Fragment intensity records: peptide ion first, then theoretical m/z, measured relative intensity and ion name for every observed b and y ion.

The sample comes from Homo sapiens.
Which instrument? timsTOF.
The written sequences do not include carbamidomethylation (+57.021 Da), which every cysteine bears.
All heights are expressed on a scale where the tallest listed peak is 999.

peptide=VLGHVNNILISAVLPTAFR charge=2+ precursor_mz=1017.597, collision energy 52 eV
407.240 766 b4+
506.309 633 b5+
591.325 999 y5+
704.409 691 y6+
734.394 400 b7+
803.477 466 y7+
847.478 308 b8+
960.562 258 b9+
961.547 358 y9+
1073.647 500 b10+
1074.631 316 y10+
1187.715 75 y11+
1528.885 450 y14+

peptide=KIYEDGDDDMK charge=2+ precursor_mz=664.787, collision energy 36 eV
242.186 603 b2+
278.153 718 y2+
393.180 838 y3+
405.250 402 b3+
508.207 282 y4+
534.292 442 b4+
623.234 168 y5+
680.256 623 y6+
706.341 322 b6+
795.283 402 y7+
821.368 396 b7+
924.325 577 y8+
936.395 583 b8+
1051.422 456 b9+
1087.388 999 y9+
1182.462 154 b10+
1200.473 114 y10+

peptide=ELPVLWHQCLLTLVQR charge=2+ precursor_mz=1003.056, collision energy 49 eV
243.134 525 b2+
303.178 649 y2+
340.187 438 b3+
402.246 912 y3+
439.255 787 b4+
515.330 321 y4+
552.339 481 b5+
616.378 474 y5+
729.462 452 y6+
738.419 999 b6+
842.546 306 y7+
875.477 438 b7+
1002.576 408 y8+
1003.536 890 b8+
1130.635 80 y9+
1267.694 561 y10+
1276.651 401 b10+

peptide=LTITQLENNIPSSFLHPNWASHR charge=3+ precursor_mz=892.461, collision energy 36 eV
434.215 340 y7++
670.413 999 b6+
768.379 348 y13++
770.369 242 y6+
799.456 340 b7+
824.921 651 y14++
867.422 484 y7+
881.942 802 y15++
938.964 583 y16++
1003.485 538 y17++
1004.481 507 y8+
1060.027 696 y18++
1124.056 83 y19++
1140.626 386 b10+
1174.580 590 y20++
1231.122 507 y21++

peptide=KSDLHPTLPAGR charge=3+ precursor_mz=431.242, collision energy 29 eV
303.178 440 y3+
331.161 264 b3+
390.206 146 b7++
400.230 999 y4+
424.741 581 y8++
444.245 155 b4+
513.314 237 y5+
581.304 456 b5+
582.312 256 y11++
614.362 245 y6+
711.415 597 y7+
848.474 237 y8+

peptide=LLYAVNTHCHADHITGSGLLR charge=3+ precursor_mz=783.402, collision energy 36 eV
390.239 285 b3+
458.309 341 y4+
461.276 198 b4+
602.362 523 y6+
640.814 491 b11++
674.387 476 b6+
703.410 706 y7+
718.857 523 y13++
766.857 888 b13++
787.386 999 y14++
837.910 840 y15++
894.932 571 y16++
944.466 79 y17++
945.949 745 b17++
953.553 674 y9+
979.984 611 y18++
1061.516 959 y19++
1068.580 174 y10+
1118.058 396 y20++
1139.617 317 y11+
1280.620 278 b11+

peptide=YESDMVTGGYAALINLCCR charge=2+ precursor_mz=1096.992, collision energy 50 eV
335.150 504 y2+
380.145 918 b3+
495.172 576 b4+
495.180 621 y3+
608.264 459 y4+
626.213 522 b5+
722.307 999 y5+
725.281 585 b6+
826.329 549 b7+
835.391 666 y6+
883.350 324 b8+
940.372 585 b9+
948.475 567 y7+
1019.513 414 y8+
1090.550 513 y9+
1103.435 369 b10+
1174.472 207 b11+
1245.509 198 b12+
1253.613 414 y10+
1310.634 243 y11+
1358.593 333 b13+
1367.656 261 y12+
1468.703 504 y13+
1567.772 468 y14+

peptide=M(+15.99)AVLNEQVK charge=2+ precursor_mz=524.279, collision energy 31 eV
318.148 514 b3+
374.240 563 y3+
431.232 999 b4+
503.282 84 y4+
545.275 338 b5+
617.325 978 y5+
674.318 457 b6+
730.409 443 y6+
802.376 387 b7+
829.478 556 y7+
900.515 408 y8+

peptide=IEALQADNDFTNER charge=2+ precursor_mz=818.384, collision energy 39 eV
243.134 587 b2+
314.171 737 b3+
427.255 824 b4+
519.252 999 y4+
555.314 387 b5+
781.348 749 y6+
895.390 524 y7+
1010.417 724 y8+
1081.454 861 y9+
1117.516 674 b10+
1209.513 337 y10+
1393.634 575 y12+

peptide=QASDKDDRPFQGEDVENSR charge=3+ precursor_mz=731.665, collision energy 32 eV
376.194 390 y3+
505.237 320 y4+
639.291 420 y11++
717.342 869 y12++
774.856 220 y13++
832.369 999 y14++
844.879 949 b15++
953.930 899 y16++
997.446 809 y17++

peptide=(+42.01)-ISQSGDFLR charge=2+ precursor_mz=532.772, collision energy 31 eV
371.193 449 b3+
435.271 781 y3+
515.246 537 b5+
550.298 999 y4+
694.352 515 y6+
822.410 310 y7+
909.442 266 y8+

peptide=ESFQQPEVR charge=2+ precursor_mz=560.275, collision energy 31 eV
274.187 167 y2+
364.150 196 b3+
403.230 209 y3+
492.209 309 b4+
500.283 999 y4+
620.267 272 b5+
628.341 644 y5+
756.400 594 y6+
846.363 150 b7+
903.468 222 y7+

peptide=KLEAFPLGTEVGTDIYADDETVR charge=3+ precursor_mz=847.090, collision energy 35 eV
371.229 369 b3+
375.235 622 y3+
484.720 722 y8++
541.262 630 y9++
589.334 730 b5+
593.329 592 b11++
619.305 407 y5+
621.840 799 b12++
649.299 638 y11++
672.364 369 b13++
686.387 553 b6+
727.344 500 y13++
729.877 599 b14++
734.332 645 y6+
786.419 822 b15++
791.865 876 y14++
799.471 377 b7+
805.369 69 y7+
842.389 553 y15++
856.493 307 b8+
867.951 999 b16++
903.470 138 b17++
957.540 407 b9+
968.432 699 y8+
975.968 538 y18++
1018.497 469 b19++
1081.516 384 y9+
1086.583 507 b10+
1185.651 569 b11+
1196.543 85 y10+
1242.673 161 b12+
1297.591 392 y11+

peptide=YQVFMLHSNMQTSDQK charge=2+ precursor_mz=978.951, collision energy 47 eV
275.171 999 y2+
391.198 986 b3+
706.337 133 y6+
837.377 626 y7+
919.449 653 b7+
1175.511 120 y10+